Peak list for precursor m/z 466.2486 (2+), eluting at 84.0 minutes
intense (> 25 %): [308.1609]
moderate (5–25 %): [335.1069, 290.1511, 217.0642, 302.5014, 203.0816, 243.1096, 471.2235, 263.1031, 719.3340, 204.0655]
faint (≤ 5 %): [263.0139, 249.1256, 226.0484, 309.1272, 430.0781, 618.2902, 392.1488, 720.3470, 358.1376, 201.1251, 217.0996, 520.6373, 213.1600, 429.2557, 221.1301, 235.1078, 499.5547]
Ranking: {"VLTFLDSH": "90%"}
PTMs: none | Elemental formula: C43H66N10O13 | Precursor mass error: +1.7 ppm | Backbone bonds with an ion: 5 of 7 | Precursor neutral mass: 930.483 Da | Residues whose order the peaks leave open: V1-L2, S7-H8
Fragment annotation:
- b(2)+, 213.1600
- y(2)+, 243.1096
- y(3)+, 358.1376
- y(4)+, 471.2235
- y(5)+, 618.2902
- y(6)+, 719.3340

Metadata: Sampled organism(s): Homo sapiens. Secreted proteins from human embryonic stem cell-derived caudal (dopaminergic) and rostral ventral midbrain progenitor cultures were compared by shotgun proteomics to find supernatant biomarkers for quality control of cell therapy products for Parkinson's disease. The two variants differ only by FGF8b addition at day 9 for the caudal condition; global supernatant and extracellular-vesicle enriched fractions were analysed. Recorded for this sample: method: label-free LC-MS/MS, Q Exactive HF-X. The digestion used trypsin. Fragmented by HCD.